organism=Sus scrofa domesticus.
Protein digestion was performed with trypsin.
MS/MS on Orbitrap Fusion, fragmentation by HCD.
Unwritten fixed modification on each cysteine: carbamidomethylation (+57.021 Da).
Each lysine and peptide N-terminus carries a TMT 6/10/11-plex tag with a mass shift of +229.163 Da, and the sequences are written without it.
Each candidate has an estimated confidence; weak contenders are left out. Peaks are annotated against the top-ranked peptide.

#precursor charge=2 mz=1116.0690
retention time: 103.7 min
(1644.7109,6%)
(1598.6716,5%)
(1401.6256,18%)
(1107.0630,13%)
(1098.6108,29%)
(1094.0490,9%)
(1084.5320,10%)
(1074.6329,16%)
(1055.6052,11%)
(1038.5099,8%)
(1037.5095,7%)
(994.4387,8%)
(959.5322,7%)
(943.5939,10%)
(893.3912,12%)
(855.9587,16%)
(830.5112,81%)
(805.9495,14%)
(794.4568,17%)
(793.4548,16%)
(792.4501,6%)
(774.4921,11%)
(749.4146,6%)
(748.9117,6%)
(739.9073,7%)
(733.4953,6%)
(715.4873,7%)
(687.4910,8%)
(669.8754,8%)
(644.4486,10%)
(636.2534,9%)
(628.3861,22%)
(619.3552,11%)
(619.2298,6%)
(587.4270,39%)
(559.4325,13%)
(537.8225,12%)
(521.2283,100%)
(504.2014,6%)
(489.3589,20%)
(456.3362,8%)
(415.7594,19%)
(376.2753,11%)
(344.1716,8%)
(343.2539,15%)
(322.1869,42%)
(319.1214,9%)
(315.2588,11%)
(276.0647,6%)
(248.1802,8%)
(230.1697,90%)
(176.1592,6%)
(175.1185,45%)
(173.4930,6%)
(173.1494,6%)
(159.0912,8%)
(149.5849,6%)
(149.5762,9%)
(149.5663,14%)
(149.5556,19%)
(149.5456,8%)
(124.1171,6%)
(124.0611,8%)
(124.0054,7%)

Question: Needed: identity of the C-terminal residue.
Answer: The residue is arginine (R).

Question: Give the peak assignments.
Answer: imm W 159.09 | y(1) 175.12 | cleaved tag 230.17 | int DC 276.06 | y(2)-17 344.17 | y(3)-17 504.20 | y(3) 521.23 | a(1) 559.43 | b(1) 587.43 | y(4)-17 619.23 | b(7)^2 619.36 | y(4) 636.25 | b(2) 644.45 | b(8)^2 669.88 | a(3) 687.49 | b(3) 715.49 | b(10)-18^2 739.91 | b(10)^2 748.91 | b(10)^2 M+1 749.41 | b(4) 830.51 | b(12)^2 855.96 | y(7) 893.39 | b(5) 943.59 | y(8) 994.44 | b(6) 1074.63 | parent-18^2 1107.06 | y(11) 1401.63 | y(14) 1644.71

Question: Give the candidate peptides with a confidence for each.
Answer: KGADIMYTGTVDCWR (very strong)